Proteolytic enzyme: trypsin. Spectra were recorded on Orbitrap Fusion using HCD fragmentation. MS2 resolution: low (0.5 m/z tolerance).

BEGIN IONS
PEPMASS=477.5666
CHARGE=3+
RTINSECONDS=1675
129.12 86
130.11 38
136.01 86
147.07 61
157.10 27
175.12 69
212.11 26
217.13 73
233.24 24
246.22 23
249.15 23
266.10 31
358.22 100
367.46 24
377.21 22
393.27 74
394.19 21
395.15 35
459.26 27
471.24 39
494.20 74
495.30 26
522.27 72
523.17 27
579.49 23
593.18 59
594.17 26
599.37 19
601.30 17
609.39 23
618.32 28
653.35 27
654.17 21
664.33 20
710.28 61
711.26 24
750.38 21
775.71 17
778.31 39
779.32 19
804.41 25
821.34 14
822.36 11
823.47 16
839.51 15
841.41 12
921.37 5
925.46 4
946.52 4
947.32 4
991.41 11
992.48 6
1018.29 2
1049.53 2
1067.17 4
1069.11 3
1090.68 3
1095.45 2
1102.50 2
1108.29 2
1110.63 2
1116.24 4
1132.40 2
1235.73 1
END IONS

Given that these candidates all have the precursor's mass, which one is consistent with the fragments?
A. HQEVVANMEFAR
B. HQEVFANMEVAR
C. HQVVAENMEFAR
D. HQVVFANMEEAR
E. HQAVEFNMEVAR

A; HQEVVANMEFAR.

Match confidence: secure
Fragment annotation:
y1 175.12
y2 246.22
y3 393.27
y4 522.27
y5 653.35
b2 266.10
b3 395.15
b4 494.20
b6 664.33
b7 778.31
y1-H2O 157.10
y7-NH3 821.34
b2-NH3 249.15
b3-H2O 377.21
b10 2+ or b5 593.18
a7 or y6-NH3 750.38
y3 iso1 394.19
b4 iso1 495.30
y4 iso1 523.17
b7 iso1 779.32